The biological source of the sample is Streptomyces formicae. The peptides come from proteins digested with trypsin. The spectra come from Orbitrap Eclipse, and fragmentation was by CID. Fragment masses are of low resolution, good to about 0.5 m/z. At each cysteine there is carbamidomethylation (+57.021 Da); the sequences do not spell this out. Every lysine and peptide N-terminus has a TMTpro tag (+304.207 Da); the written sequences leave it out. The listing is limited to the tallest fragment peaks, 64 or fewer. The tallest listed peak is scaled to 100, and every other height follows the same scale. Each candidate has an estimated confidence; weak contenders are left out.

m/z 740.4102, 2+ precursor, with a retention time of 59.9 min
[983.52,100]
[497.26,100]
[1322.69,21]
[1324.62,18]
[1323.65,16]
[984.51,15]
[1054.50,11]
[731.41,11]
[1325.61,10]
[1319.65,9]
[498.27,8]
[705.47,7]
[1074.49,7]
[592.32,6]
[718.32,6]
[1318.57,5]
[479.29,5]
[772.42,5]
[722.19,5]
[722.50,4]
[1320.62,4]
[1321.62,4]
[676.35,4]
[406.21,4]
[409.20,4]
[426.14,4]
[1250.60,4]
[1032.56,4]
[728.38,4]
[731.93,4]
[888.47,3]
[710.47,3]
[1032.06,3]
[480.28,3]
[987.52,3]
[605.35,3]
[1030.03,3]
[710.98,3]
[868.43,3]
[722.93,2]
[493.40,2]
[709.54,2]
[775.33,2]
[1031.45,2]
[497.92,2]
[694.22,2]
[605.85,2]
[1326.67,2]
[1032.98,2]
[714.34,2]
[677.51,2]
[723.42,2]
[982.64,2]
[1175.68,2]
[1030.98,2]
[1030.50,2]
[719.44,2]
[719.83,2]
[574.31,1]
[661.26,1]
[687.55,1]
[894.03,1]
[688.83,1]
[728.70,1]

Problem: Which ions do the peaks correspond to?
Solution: 406.21 = b1 | 409.20 = y4-NH3 | 426.14 = y4 | 493.40 = b2 | 497.26 = y5 | 574.31 = b3-H2O | 592.32 = b3 | 705.47 = b4 | 731.41 = precursor-H2O^2 | 775.33 = y7 | 868.43 = b5 | 888.47 = y8 | 983.52 = b6 | 984.51 = b6 isotope | 987.52 = y9 | 1054.50 = b7 | 1074.49 = y10

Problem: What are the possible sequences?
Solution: TSVLYDAPGPR
Match confidence: secure
Other candidates: none

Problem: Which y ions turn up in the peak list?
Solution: y4, y5, y7, y8, y9 and y10.